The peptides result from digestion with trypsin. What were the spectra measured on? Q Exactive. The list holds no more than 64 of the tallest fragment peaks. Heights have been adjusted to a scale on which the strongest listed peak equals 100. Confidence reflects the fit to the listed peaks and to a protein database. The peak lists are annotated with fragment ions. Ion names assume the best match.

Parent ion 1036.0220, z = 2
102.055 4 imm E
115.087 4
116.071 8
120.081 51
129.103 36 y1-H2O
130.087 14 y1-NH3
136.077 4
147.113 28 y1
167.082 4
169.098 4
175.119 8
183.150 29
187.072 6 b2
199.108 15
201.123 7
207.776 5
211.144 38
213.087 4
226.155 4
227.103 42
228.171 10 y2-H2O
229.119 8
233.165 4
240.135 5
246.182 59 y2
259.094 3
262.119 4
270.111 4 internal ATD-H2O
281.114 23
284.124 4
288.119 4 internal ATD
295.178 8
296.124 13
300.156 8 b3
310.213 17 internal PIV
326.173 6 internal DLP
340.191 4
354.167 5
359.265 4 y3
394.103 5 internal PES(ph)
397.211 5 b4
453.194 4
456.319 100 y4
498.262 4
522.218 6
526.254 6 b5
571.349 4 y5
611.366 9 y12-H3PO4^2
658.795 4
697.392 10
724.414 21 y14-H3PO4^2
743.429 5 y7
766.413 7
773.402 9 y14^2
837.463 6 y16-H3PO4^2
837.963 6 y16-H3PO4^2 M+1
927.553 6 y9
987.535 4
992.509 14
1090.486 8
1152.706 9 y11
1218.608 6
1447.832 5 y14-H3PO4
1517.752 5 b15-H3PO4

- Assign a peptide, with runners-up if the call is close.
  ADLPEPES(ph)PKALATDPIVK
Conf.: confident

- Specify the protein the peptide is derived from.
  Ribonucleoside-diphosphate reductase large chain (rnr-1, Q9UW15), residues 851 to 869.

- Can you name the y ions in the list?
  y1, y2, y3, y4, y5, y7, y9, y11 and y14.

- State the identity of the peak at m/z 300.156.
  The annotation at m/z 300.156 is b3, which stands for the first 3 residues (ADL), charge 1+.

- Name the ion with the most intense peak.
  At m/z 456.319: y4, corresponding to the last 4 residues (PIVK), charge 1+.